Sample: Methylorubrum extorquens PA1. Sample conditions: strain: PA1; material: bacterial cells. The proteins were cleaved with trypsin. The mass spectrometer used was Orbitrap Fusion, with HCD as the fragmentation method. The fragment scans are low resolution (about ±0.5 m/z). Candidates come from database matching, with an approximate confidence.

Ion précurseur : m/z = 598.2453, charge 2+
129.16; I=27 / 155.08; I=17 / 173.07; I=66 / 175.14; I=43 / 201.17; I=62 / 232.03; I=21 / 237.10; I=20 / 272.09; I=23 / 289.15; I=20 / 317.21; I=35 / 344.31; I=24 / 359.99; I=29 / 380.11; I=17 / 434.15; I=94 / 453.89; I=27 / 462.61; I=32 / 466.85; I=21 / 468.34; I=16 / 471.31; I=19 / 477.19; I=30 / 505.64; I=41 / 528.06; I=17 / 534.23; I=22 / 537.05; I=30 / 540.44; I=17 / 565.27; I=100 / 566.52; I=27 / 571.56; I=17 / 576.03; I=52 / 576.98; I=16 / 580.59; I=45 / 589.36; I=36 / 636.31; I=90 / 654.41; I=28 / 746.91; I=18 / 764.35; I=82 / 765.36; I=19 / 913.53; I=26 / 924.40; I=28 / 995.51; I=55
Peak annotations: y1 +R 175.14 | y4 +GSD 434.15 | y5 +M 565.27 | y6 +A 636.31 | y7 +Q 764.35 | y8 +C(+57.02) 924.40 | y8++ 462.61 | y9 +A 995.51 | b2 +AE 201.17 | b3 +A 272.09 | a2 173.07 | p-H2O++ 589.36 | y7 isotope 765.36
Best candidate: AEAC(+57.02)QAMGSDR (99%)
PTMs: carbamidomethylation on C4 | Theoretical neutral mass: 1194.4758 Da | Precursor error: +0.2 ppm | Explained intensity: 52% | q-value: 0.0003 | From protein: Formate dehydrogenase subunit gamma (fdh2C, Q84FW3) | Taxon: Methylorubrum extorquens | Observed mass: 1194.476 Da | Order not fixed by the main ion series: A1-E2, G8-D10